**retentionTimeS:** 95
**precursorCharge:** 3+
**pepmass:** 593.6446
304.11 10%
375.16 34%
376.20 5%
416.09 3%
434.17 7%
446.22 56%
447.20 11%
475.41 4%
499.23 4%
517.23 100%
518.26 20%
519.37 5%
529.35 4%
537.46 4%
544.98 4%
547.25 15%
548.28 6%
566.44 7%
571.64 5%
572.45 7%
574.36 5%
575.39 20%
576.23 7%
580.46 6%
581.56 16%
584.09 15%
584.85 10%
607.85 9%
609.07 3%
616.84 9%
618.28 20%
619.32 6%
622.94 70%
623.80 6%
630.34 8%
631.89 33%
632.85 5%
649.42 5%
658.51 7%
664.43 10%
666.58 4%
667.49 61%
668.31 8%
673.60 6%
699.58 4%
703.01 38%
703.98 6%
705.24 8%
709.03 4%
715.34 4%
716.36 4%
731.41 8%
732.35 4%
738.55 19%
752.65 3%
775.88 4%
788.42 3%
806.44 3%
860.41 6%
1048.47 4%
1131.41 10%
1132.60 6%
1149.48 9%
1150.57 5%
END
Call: AGFSALASTIETLAAAER
Estimated probability: 99%
Other possibilities: none
Mods: none
Calculated monoisotopic mass: 1777.9210 Da
Explained intensity: 79%
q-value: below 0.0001
Observed mass: 1777.912 Da
Fragment matches:
517.23 y5+
622.94 b13-H2O++
667.49 b14++
446.22 y4+
703.01 b15++
375.16 y3+
631.89 b13++
618.28 b7+
575.39 b12++
518.26 y5+ isotope
738.55 b16++
581.56 y11++
547.25 b6+
447.20 y4+ isotope
304.11 y2+
664.43 y13-H2O++
1149.48 b12+
607.85 y12-H2O++
616.84 y12++
630.34 y6+
731.41 y7+
705.24 b8+
434.17 b5+
548.28 b6+ isotope
619.32 b7+ isotope
860.41 y8+
376.20 y3+ isotope
1150.57 b12+ isotope
709.03 y14++
1048.47 b11+
732.35 y7+ isotope
499.23 y5-H2O+
806.44 b9+

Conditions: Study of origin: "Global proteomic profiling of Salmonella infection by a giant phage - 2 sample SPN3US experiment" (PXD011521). Digestion enzyme: trypsin. Which instrument? LTQ Orbitrap Velos. Low-resolution MS/MS; allow 0.5 m/z on fragment masses.